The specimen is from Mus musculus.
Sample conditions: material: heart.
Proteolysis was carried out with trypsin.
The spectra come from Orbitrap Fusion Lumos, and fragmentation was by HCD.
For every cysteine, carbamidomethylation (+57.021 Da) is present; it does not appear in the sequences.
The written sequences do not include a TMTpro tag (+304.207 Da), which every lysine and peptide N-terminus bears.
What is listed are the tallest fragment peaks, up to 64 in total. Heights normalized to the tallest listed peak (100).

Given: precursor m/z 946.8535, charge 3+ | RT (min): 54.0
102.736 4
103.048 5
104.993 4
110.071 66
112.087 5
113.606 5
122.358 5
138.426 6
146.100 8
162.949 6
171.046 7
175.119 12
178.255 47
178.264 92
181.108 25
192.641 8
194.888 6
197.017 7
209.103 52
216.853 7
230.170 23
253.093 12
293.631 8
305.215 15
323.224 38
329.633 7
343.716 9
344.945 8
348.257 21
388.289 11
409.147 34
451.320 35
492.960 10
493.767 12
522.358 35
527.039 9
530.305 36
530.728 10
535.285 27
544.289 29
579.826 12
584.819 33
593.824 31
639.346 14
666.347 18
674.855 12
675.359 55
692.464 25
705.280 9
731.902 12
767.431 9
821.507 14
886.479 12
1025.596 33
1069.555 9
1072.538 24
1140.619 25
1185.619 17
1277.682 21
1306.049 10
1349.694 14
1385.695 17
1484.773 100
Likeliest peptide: TGISEGHTVYIVHDGFEGLAK
Conf.: 99%
Share of listed intensity explained: 43% | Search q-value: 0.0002
Fragment annotation:
mz,ion
110.071,immonium H
675.359,b10++
451.320,y1
522.358,y2
1025.596,y7
584.819,b9-H2O++
593.824,b9++
544.289,b8++
535.285,b8-H2O++
692.464,y4
1140.619,y8
1277.682,y9
666.347,b10-H2O++
1185.619,b20-H2O++
305.215,tag ion
639.346,y9++
821.507,y5
1349.694,b10
253.093,HD internal
493.767,b7++
731.902,b11++
1069.555,b8-H2O